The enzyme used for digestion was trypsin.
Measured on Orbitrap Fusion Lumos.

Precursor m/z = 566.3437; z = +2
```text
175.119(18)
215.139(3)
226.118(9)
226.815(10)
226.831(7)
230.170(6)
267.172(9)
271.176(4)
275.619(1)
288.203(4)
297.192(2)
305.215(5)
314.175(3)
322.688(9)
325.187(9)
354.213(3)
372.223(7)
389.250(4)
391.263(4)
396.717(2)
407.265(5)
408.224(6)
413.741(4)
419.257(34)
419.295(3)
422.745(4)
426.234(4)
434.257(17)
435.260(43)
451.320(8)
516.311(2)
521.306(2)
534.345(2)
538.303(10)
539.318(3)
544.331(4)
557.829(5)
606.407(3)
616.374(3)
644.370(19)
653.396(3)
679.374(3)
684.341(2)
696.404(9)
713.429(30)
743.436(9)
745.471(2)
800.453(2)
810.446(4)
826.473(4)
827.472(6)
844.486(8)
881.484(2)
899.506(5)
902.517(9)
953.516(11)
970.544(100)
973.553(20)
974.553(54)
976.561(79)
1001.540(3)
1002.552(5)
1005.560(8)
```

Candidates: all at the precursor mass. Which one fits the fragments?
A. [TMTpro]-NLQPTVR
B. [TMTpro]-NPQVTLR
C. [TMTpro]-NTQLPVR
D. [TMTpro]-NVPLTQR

It is B, [TMTpro]-NPQVTLR. The counts of b and y ions that match are 3 for A, 10 for B, 3 for C and 3 for D.

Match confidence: confident
Identified fragments:
y1	175.119
y2-NH3	271.176
y2	288.203
whole tag	305.215
internal PQV	325.187
y3-NH3	372.223
y3	389.250
a1	391.263
b1	419.257
internal PQVT	426.234
b2	516.311
internal PQVTL	539.318
precursor-NH3²⁺	557.829
y5	616.374
b3	644.370
y6-NH3	696.404
y6	713.429
b4	743.436
b5-H2O	826.473
b5	844.486